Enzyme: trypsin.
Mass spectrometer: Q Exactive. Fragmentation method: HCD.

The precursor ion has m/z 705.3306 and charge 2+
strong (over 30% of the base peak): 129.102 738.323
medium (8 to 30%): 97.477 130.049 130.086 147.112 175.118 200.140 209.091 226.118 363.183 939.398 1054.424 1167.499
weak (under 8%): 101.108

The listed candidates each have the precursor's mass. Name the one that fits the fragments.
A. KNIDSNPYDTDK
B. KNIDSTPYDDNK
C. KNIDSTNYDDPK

Option A: KNIDSNPYDTDK. Totals of matched b and y ions: 6 for A, 4 for B and 4 for C.

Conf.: 99%
Peak assignments: 129.102 [y1-H2O]; 738.323 [y6]; 939.398 [y8]; 147.112 [y1]; 1054.424 [y9]; 226.118 [b2-NH3]; 1167.499 [y10]; 363.183 [y3]; 130.086 [y1-NH3]; 101.108 [a1]